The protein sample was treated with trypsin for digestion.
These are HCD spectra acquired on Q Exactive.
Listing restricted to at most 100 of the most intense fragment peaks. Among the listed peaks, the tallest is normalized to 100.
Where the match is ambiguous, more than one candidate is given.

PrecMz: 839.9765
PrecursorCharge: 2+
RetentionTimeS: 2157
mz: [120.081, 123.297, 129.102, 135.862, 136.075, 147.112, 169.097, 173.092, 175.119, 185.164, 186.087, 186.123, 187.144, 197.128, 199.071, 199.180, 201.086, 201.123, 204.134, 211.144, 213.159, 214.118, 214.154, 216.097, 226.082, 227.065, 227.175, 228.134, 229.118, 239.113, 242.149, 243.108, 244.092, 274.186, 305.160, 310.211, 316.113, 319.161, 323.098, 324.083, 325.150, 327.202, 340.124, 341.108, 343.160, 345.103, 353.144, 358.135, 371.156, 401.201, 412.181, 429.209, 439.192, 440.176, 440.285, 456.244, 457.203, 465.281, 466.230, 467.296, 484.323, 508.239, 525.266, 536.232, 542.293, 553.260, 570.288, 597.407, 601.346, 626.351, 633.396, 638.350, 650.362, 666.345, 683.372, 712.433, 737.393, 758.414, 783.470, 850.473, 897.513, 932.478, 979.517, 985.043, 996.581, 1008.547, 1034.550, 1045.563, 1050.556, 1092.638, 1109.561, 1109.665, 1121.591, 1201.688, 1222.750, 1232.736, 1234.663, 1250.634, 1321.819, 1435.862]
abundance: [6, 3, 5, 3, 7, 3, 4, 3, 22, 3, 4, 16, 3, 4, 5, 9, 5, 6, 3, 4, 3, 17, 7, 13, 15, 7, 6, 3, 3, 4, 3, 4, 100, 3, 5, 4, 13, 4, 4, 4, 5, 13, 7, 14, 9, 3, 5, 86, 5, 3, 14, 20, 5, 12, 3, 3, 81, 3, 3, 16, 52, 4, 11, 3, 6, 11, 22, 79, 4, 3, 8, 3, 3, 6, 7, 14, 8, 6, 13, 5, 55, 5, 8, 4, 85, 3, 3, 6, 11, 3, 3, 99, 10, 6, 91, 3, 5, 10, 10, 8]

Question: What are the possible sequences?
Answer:
1. NENVIIVNADIPLVR 99%

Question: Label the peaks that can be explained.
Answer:
b(2)+ 244.09
y(10)+ 1109.67
y(11)+ 1222.75
b(3)+ 358.14
y(9)+ 996.58
b(4)+ 457.20
y(5)+ 597.41
y(8)+ 897.51
y(4)+ 484.32
y(1)+ 175.12
b(5)+ 570.29
a(4)+ 429.21
int NV 214.12
int NV-CO 186.12
y(4)-NH3+ 467.30
b(2)-H2O+ 226.08
b(3)-NH3+ 341.11
y(6)+ 712.43
y(7)+ 783.47
a(2)+ 216.10
int NVI 327.20
b(4)-NH3+ 440.18
b(5)-NH3+ 553.26
y(12)+ 1321.82
int ENV 343.16
int II-CO 199.18
y(13)+ 1435.86
b(6)+ 683.37
b(2)-NH3+ 227.07
b(3)-H2O+ 340.12
int DI-CO 201.12
a(5)+ 542.29
int II 227.18
b(6)-NH3+ 666.35
int ENV-H2O 325.15
b(4)-H2O+ 439.19
int PLV 310.21
int NA 186.09
int IP 211.14
int VI 213.16
y(2)+ 274.19
int ENVI 456.24
int NVII 440.29
int DI 229.12
y(10)-NH3+ 1092.64
int VI-CO 185.16
Likely co-fragmented peptide: AEDIEAAELSFSLAGR, 2+, precursor 839.92. Ions: b(2)+ 201.09, b(3)+ 316.11, y(6)+ 650.36, y(7)+ 737.39, y(8)+ 850.47, y(9)+ 979.52, y(10)+ 1050.56, y(11)+ 1121.59, y(12)+ 1250.63